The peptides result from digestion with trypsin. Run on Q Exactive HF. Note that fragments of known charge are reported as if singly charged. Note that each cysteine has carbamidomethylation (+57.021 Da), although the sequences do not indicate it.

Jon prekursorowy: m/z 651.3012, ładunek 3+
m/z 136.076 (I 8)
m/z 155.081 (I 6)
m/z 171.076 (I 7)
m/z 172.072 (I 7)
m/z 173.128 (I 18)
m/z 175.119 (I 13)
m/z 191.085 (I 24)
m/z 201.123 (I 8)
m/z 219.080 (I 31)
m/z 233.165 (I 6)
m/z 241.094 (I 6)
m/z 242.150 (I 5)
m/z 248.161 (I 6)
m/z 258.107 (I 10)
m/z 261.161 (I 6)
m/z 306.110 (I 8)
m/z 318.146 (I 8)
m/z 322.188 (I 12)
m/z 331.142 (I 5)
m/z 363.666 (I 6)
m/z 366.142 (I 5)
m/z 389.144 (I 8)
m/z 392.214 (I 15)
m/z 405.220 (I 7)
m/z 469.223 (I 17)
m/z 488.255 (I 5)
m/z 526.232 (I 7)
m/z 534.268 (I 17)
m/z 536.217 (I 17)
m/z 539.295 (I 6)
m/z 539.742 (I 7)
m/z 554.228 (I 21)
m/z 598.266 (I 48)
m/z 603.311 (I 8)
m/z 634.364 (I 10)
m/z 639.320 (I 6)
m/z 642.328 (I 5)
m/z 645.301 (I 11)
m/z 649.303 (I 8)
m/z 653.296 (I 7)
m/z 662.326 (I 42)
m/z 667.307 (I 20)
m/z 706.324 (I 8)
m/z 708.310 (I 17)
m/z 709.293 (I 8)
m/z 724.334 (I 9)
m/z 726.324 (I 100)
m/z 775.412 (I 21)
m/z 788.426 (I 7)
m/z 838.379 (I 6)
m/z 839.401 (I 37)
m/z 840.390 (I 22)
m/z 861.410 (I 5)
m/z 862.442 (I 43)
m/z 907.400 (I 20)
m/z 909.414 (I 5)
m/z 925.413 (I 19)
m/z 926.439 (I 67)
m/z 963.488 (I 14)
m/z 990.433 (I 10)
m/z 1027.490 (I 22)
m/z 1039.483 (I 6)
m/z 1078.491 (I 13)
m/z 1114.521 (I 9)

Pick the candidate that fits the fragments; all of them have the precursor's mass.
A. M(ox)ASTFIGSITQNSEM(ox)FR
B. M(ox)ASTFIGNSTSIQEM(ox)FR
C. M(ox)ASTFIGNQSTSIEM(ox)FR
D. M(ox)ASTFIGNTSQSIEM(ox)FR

Choose B, M(ox)ASTFIGNSTSIQEM(ox)FR. b and y ions that find a matching peak: 9 for A, 17 for B, 11 for C and 12 for D.

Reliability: 0.99
Fragment annotation: 175.119 (y1), 322.188 (y2), 469.223 (y3), 598.266 (y4), 726.324 (y5), 363.666 (y5^2), 839.401 (y6), 926.439 (y7), 1027.490 (y8), 1114.521 (y9), 219.080 (b2), 306.110 (b3), 554.228 (b5), 667.307 (b6), 724.334 (b7), 838.379 (b8), 925.413 (b9), 534.268 (y4-CH4SO), 662.326 (y5-CH4SO), 708.310 (y5-H2O), 709.293 (y5-NH3), 775.412 (y6-CH4SO), 862.442 (y7-CH4SO), 909.414 (y7-NH3), 963.488 (y8-CH4SO), 155.081 (b2-CH4SO), 536.217 (b5-H2O), 603.311 (b6-CH4SO), 649.303 (b6-H2O), 706.324 (b7-H2O), 861.410 (b9-CH4SO), 907.400 (b9-H2O), 191.085 (a2), 526.232 (a5), 639.320 (a6), 645.301 (precursor-H2O^3), 172.072 (internal GN), 173.128 (internal SI-CO), 201.123 (internal SI), 233.165 (internal FI-CO), 242.150 (internal IQ), 258.107 (internal QE), 261.161 (internal FI)